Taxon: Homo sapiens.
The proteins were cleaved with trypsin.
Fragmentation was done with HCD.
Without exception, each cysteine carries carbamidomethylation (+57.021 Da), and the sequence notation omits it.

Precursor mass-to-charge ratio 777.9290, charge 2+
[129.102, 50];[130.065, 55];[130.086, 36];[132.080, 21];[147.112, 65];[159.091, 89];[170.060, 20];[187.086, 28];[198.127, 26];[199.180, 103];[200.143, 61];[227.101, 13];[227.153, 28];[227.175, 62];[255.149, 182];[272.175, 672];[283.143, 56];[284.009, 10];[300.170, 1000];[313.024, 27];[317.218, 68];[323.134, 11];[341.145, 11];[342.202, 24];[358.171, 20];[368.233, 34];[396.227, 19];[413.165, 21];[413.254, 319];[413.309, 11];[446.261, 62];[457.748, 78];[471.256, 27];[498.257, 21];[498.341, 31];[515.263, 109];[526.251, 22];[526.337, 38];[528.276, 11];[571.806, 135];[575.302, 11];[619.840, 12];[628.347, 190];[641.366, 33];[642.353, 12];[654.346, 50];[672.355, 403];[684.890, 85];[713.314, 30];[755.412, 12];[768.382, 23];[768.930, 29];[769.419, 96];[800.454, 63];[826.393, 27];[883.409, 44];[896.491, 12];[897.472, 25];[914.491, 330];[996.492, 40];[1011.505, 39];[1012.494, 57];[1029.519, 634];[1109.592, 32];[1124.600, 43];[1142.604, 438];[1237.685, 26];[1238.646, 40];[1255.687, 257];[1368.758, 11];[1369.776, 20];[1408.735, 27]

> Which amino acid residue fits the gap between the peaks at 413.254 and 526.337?
The gap is 113.083, which matches leucine or isoleucine (L/I), residue mass 113.084.

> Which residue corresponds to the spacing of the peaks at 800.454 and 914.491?
It works out to 114.037, which fits asparagine (N) (residue mass 114.043).

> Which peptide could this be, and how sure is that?
WLIIN(+0.98)NKPEEGLK
Confidence: secure

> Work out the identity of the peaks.
147.112 is y1, 317.218 is y3, 446.261 is y4, 575.302 is y5, 672.355 is y6, 800.454 is y7, 914.491 is y8, 457.748 is y8++, 1029.519 is y9, 515.263 is y9++, 1142.604 is y10, 571.806 is y10++, 1255.687 is y11, 628.347 is y11++, 684.890 is y12++, 300.170 is b2, 413.254 is b3, 526.337 is b4, 641.366 is b5, 755.412 is b6, 1109.592 is b9, 1238.646 is b10, 1408.735 is b12, 129.102 is y1-H2O, 130.086 is y1-NH3, 654.346 is y6-H2O, 897.472 is y8-NH3, 1011.505 is y9-H2O, 1012.494 is y9-NH3, 1124.600 is y10-H2O, 1237.685 is y11-H2O, 619.840 is y11-NH3++, 272.175 is a2, 498.341 is a4, 768.930 is precursor-H2O++, 769.419 is precursor-NH3++, 199.180 is internal LI-CO, 227.101 is internal PE, 227.175 is internal LI, 342.202 is internal IIN(+0.98), 358.171 is internal N(+0.98)NK, 413.165 is internal PEEG, 471.256 is internal IN(+0.98)NK, 526.251 is internal PEEGL, 159.091 is imm(W)

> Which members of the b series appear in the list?
b2, b3, b4, b5, b6, b9, b10 and b12.